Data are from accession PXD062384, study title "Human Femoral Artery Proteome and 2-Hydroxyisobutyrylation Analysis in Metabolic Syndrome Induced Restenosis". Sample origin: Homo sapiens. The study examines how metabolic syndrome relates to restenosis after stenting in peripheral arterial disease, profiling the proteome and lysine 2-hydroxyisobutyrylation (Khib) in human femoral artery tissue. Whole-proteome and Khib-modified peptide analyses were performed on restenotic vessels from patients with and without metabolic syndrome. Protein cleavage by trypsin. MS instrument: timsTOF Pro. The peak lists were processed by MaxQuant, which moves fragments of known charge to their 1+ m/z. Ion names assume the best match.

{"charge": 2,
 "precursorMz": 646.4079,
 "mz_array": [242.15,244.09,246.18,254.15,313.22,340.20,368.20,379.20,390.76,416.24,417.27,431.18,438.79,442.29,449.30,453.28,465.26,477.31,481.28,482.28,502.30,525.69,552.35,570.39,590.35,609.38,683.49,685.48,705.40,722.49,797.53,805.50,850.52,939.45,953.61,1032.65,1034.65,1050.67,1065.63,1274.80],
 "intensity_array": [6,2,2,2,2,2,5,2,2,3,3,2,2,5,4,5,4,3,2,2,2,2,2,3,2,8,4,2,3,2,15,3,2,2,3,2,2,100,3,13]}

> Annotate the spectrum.
y_2 +VK at 246.18; y_5 +KPV at 570.39; y_6 +I at 683.49; y_7 +N at 797.53; y_9 +GV at 953.61; y_9++ at 477.31; y_10 +P at 1050.67; b_2 +QL at 242.15; b_8 at 850.52; b_4-NH3 at 379.20; b_7-NH3 at 705.40; internal NIKP at 453.28; internal PGVNI at 481.28

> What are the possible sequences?
QLPGVNIKPVVK
Probability correct: 0.99

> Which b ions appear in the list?
b2 and b8.

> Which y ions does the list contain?
y2, y5, y6, y7, y9 and y10.

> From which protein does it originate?
Dysferlin (DYSF, O75923), residues 231 to 242.

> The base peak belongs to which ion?
That's y_10 at m/z 1050.67, in other words the last 10 residues (PGVNIKPVVK), charge 1+.